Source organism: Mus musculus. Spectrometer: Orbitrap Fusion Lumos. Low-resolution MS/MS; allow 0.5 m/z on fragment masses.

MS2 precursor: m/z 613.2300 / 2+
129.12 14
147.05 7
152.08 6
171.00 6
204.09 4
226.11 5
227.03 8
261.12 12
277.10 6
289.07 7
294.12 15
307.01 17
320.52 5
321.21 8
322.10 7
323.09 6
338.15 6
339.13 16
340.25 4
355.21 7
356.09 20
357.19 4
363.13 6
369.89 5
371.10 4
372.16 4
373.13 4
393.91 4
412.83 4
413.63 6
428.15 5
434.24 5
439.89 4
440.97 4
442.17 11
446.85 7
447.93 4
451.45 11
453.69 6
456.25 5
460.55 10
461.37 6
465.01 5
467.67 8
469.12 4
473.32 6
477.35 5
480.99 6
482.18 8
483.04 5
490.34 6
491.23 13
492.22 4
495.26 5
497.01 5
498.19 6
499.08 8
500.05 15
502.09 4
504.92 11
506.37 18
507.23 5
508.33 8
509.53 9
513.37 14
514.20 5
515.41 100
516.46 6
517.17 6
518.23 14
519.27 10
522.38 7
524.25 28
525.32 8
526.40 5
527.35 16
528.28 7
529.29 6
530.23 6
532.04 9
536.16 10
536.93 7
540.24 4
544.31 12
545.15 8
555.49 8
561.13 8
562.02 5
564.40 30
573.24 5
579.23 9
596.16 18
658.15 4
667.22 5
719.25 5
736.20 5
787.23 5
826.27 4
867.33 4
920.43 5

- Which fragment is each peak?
  y1-H2O 129.12
y1 147.05
y2 204.09
y3 261.12
b2-NH3 277.10
b2 294.12
b3-H3PO4 363.13
y4-H2O 372.16
b9-H3PO4(2+) 491.23
b4-H3PO4 500.05
y6-H3PO4 530.23
parent-H3PO4(2+) 564.40
b7-H3PO4 867.33

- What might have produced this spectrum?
  HRS(ph)HS(ph)AEGGK
Confidence in the match: 99%

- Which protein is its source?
  Cyclin-dependent kinase 11B (Cdk11b, P24788), residues 111 to 120.

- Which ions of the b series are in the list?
  b2.

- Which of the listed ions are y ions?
  y1, y2 and y3.